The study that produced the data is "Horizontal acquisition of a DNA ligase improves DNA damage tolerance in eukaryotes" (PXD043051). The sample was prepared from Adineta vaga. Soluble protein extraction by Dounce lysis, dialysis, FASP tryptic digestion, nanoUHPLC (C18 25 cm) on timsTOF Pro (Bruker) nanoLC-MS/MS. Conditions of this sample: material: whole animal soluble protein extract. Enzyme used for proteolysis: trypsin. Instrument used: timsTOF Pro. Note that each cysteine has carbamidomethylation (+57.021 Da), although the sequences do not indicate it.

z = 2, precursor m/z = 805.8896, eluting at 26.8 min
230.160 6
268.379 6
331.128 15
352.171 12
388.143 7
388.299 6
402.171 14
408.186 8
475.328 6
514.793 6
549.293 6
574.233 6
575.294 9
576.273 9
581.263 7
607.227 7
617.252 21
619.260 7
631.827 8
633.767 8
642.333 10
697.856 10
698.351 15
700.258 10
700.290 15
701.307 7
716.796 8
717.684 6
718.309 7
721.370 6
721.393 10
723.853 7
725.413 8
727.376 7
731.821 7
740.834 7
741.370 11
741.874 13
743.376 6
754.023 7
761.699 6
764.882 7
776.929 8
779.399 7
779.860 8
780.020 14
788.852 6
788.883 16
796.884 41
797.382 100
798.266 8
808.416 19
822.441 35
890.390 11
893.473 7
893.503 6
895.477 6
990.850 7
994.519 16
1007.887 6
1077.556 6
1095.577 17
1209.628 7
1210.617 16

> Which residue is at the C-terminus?
Lysine, i.e. K.

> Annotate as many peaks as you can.
  388.299 y(3) +IKK
  475.328 y(4) +S
  721.393 y(6) +MD
  822.441 y(7) +T
  893.473 y(8) +A
  994.519 y(9) +T
  1095.577 y(10) +T
  1209.628 y(11) +N
  697.856 y(13) 2+ +NA
  741.370 y(14) 2+ +S
  331.128 b(3) +(+42.01)-SSN
  402.171 b(4) +A
  617.252 b(6) +NT
  718.309 b(7) +T
  890.390 b(9) +AT
  1077.556 y(10)-H2O
  631.827 y(12)-H2O 2+
  700.290 b(7)-H2O
  796.884 prec-H2O 2+
  797.382 prec-NH3 2+
  698.351 y(13) 2+ 13C
  741.874 y(14) 2+ 13C

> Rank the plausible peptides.
(+42.01)-SSNANTTATMDSIKK
Certainty: 0.99
Lower-ranked matches: none close

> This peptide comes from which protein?
Tropomyosin (EDS130_LOCUS26412, A0A814XVR1, Adineta ricciae), residues 2 to 16 (not unique: other genes encoding it, 9).

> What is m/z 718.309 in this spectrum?
m/z 718.309 corresponds to b(7), i.e. the first 7 residues (SSNANTT), charge 1+.

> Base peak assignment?
It is prec-NH3 2+ at m/z 797.382: the whole peptide after loss of ammonia.